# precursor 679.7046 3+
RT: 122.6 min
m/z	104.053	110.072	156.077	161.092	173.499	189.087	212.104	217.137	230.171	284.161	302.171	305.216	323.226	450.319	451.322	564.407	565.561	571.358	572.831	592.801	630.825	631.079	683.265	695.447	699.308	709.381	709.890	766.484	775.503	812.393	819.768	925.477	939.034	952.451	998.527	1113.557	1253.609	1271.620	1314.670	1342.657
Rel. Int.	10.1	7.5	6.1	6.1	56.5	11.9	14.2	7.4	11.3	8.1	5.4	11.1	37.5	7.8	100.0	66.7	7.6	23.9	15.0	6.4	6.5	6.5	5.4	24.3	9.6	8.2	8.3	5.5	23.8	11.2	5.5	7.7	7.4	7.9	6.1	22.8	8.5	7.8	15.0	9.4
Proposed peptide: TSILRPGGSEDASAMLK[+304.2071]
Est. probability: 99%
Chemical formula: C80[13C]7H150N22[15N]2O29S
Precursor mass error: +1.1 ppm
Explained intensity: 58%
Protein match: Thimet oligopeptidase (Thop1, Q8C1A5)
Species: Mus musculus
Residues the ladder does not order: T1-S2, L4-R5, P6-E10
Fragment assignments: 104.053 (imm(M)), 161.092 (a_2), 189.087 (b_2), 212.104 (int PGG), 284.161 (b_3-H2O), 302.171 (b_3), 305.216 (cleaved tag), 451.322 (y_1), 564.407 (y_2), 571.358 (b_5), 592.801 (b_12^2+), 695.447 (y_3), 766.484 (y_4), 998.527 (b_10), 1113.557 (b_11), 1253.609 (b_13-H2O), 1271.620 (b_13), 1314.670 (a_14), 1342.657 (b_14)

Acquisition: The origin of the sample is Mus musculus. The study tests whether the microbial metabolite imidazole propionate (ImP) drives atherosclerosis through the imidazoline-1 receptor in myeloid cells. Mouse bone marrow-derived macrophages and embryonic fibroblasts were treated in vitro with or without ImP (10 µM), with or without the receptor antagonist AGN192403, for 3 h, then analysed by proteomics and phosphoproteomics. Cleaved with trypsin. Instrument = Orbitrap Fusion; fragmentation = HCD.